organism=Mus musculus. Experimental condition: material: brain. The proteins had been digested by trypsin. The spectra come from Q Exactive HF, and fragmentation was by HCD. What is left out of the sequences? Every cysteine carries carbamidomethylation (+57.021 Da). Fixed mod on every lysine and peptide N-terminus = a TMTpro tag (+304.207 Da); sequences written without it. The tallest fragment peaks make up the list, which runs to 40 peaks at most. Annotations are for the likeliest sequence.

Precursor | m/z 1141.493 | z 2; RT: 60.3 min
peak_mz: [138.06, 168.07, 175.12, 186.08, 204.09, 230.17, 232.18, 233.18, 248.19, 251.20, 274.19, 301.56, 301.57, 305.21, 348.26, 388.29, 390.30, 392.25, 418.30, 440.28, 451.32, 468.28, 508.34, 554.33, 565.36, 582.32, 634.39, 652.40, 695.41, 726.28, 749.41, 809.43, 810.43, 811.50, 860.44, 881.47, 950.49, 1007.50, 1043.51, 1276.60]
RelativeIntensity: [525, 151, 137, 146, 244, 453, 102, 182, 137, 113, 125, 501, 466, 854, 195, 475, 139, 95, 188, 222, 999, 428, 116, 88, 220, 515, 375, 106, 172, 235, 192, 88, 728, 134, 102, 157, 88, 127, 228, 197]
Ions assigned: 305.21 (whole tag), 440.28 (a1), 451.32 (y1), 468.28 (b1), 554.33 (a2), 565.36 (y2), 582.32 (b2), 634.39 (y3-98), 695.41 (b3), 749.41 (y4-98), 810.43 (b4), 881.47 (b5), 950.49 (b6-98), 1007.50 (y6-98)
Best candidate: YNLDAS[+79.9663]EEEDS[+79.9663]NK
Confidence: high
Runners-up: none
PTMs: phosphorylation on S6 and phosphorylation on S11 | Theoretical neutral mass: 2280.9686 Da | Share of listed intensity explained: 48% | Backbone bonds with an ion: 7 of 12 | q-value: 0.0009 | Taxon: Mus musculus | Precursor neutral mass: 2280.971 Da